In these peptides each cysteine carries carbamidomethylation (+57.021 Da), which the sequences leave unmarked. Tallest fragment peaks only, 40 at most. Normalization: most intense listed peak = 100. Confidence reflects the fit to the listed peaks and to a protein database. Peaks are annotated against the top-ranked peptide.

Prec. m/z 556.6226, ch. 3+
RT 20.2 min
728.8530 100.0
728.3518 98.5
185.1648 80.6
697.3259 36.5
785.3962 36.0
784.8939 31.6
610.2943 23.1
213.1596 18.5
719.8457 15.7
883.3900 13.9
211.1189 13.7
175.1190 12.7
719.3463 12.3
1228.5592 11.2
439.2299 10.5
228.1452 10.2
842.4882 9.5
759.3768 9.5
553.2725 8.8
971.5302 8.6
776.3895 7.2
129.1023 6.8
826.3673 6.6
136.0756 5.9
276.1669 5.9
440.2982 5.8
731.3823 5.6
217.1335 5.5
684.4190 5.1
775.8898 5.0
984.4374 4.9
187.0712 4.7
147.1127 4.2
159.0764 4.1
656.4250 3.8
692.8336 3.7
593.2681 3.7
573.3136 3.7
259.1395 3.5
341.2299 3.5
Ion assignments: 136.0756 -> imm. Y, 159.0764 -> internal-TG, 175.1190 -> y(1), 185.1648 -> a(2), 187.0712 -> internal-GE, 213.1596 -> b(2), 228.1452 -> internal-AR, 259.1395 -> y(2)-NH3, 276.1669 -> y(2), 341.2299 -> internal-IAR, 439.2299 -> y(3), 440.2982 -> b(4), 553.2725 -> y(4), 593.2681 -> y(5)-NH3, 610.2943 -> y(5), 656.4250 -> a(6), 684.4190 -> b(6), 692.8336 -> y(12)++, 697.3259 -> y(6), 719.3463 -> y(13)-H2O++, 719.8457 -> y(13)-NH3++, 728.3518 -> y(13)++, 728.8530 -> y(13)++ 13C, 775.8898 -> y(14)-H2O++, 776.3895 -> y(14)-H2O++ 13C, 784.8939 -> y(14)++, 785.3962 -> y(14)++ 13C, 826.3673 -> y(7), 842.4882 -> b(8), 883.3900 -> y(8), 971.5302 -> b(9), 984.4374 -> y(9), 1228.5592 -> y(11)
Sequence: VIARPFTGESGNYTR
Estimated confidence: 0.99
Theoretical neutral mass: 1666.8427 Da; Precursor error: +1.9 ppm; Explained intensity: 93%

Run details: Recorded for this sample: organism: SEM1b microbial consortium (Ruminiclostridium thermocellum, Coprothermobacter proteolyticus, Methanothermobacter thermautotrophicus and others); material: cells from culture; medium: spruce cellulose medium; time: 23 h. Proteins were cut into peptides with trypsin. These are HCD spectra acquired on Q Exactive.